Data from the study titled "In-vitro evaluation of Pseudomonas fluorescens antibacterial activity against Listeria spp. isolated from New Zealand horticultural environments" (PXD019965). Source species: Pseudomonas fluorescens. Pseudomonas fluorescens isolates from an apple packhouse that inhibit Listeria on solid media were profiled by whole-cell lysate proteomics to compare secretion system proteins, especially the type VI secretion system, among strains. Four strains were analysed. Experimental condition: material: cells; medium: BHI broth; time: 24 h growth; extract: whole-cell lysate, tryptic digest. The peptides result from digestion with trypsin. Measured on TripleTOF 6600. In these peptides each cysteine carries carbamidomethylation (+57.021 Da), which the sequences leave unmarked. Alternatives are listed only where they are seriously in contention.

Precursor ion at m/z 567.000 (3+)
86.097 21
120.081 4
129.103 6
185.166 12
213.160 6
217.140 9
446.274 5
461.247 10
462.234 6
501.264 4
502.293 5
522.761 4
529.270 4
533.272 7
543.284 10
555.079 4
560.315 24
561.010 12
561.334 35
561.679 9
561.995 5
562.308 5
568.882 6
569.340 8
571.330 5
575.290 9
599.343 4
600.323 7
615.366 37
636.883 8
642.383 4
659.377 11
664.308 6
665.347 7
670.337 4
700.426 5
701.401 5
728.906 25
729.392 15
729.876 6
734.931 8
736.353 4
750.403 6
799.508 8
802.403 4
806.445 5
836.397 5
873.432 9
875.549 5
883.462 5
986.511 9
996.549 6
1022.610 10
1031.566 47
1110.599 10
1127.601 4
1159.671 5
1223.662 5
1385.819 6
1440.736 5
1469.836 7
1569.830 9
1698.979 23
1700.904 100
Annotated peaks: L/I immonium at 86.097, F immonium at 120.081, y4 at 461.247, y5-NH3 at 543.284, y5 at 560.315, prec-NH3 3+ at 561.334, y11-H2O 2+ at 571.330, y12 2+ at 636.883, y6 at 659.377, y7 at 806.445, b9-H2O at 875.549, b10-H2O at 1022.610, y10 at 1031.566, y11 at 1159.671, y13 at 1385.819
Suggested sequence: ELALLKPGAFVVNTAR
Conf.: 99%
Other contenders: none in contention
Formula: C78H131N21O21
Calculated mass: 1697.9828 Da
Explained intensity: 30%
Bond coverage: 8 of 15
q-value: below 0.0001
Precursor neutral mass: 1697.978 Da